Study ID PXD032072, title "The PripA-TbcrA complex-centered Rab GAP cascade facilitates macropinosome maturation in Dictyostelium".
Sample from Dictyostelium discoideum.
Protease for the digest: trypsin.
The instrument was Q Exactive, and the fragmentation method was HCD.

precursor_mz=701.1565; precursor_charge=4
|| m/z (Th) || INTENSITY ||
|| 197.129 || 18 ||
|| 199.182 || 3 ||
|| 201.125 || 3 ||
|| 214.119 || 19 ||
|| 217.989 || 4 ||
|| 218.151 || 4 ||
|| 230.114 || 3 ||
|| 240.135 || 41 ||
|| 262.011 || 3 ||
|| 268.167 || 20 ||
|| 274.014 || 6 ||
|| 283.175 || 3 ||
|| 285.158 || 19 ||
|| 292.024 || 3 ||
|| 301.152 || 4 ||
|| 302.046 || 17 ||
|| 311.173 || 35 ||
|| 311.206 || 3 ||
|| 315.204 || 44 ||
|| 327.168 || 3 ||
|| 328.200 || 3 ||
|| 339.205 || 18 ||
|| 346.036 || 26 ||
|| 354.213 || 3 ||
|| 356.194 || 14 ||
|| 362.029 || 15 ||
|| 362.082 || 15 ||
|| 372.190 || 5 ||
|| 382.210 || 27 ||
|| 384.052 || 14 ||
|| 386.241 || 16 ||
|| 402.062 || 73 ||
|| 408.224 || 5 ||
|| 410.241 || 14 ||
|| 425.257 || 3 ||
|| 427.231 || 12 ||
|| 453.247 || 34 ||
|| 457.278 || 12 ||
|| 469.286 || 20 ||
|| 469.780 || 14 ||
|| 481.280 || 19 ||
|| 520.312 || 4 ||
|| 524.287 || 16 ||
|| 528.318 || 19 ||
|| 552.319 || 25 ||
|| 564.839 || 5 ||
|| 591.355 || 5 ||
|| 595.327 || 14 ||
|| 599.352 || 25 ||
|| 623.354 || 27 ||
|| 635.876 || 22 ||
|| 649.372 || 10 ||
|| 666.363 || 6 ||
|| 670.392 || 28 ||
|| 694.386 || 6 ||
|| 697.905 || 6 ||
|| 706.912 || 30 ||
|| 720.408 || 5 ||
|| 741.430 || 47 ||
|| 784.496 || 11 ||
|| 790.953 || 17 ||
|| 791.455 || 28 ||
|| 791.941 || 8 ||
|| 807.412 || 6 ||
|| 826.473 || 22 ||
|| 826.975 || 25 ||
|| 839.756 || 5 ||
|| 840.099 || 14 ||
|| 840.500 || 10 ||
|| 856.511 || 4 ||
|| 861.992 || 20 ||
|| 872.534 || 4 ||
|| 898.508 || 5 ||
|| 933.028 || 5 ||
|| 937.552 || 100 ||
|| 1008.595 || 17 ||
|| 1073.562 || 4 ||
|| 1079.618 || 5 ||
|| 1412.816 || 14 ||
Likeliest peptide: KKVDSILSVSAAAAAPAAAAAPVAAAAAAPAK, 99%
Calculated mass: 2800.5811 Da
Precursor mass error: +5.6 ppm
Bond coverage: 18 of 31
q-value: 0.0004
Source protein: 60S acidic ribosomal protein P1 beta (rplp1B, Q54JK3)
Protein positions: 49-80
Protein's organism: Dictyostelium discoideum
Precursor neutral mass: 2800.597 Da
Order taken from the database: K1-L7, S8-A11, P16-A17, A31-K32
Explained peaks: 218.151 = y2, 315.204 = y3, 386.241 = y4, 457.278 = y5, 528.318 = y6, 599.352 = y7, 670.392 = y8, 741.430 = y9, 840.500 = y10, 937.552 = y11, 469.286 = y11++, 1008.595 = y12, 1079.618 = y13, 784.496 = b7, 564.839 = b11++, 635.876 = b13++, 1412.816 = b15, 706.912 = b15++, 790.953 = b17++, 826.473 = b18++, 861.992 = b19++, 933.028 = b21++, 201.125 = y2-NH3, 520.312 = b10-H2O++, 591.355 = b12-H2O++, 697.905 = b15-H2O++, 197.129 = int. PV, 214.119 = int. AAA, 230.114 = int. SAA, 240.135 = int. AAP, 268.167 = int. APV, 285.158 = int. AAAA, 301.152 = int. SAAA, 311.173 = int. AAAP, 339.205 = int. AAPV, 382.210 = int. PAAAA, 410.241 = int. PVAAA, 453.247 = int. PAAAAA, 481.280 = int. PVAAAA, 791.455 = b17++ isotope, 826.975 = b18++ isotope